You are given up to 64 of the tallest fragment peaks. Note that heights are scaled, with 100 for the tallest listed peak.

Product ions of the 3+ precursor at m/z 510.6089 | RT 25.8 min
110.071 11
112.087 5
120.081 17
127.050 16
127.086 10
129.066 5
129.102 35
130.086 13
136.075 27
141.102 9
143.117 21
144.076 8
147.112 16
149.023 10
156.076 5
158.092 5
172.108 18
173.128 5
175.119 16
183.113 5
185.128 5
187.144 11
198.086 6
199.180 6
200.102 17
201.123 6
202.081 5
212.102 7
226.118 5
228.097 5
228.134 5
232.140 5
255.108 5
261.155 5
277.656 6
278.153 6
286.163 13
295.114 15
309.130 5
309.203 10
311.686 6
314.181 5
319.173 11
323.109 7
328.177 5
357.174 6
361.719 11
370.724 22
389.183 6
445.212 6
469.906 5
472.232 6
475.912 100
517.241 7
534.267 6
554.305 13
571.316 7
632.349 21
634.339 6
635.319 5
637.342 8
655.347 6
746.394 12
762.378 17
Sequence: (+57.02)-RKPDTIEVQQMK
Match confidence: leaning
Could also be: none in contention
Precursor neutral mass: 1528.805 Da
Marked peaks: y1-18 129.102, y6 762.378, y1 147.112, y1-17 130.086, b4 554.305, b5-18^2 319.173, b5-18 637.342, y4-17 517.241, y2 278.153, y4 534.267, b5 655.347, b4^2 277.656, y3-17 389.183, Imm-R-17 112.087, b5^2 328.177

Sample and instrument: The digestion used trypsin. Which fragmentation method? HCD.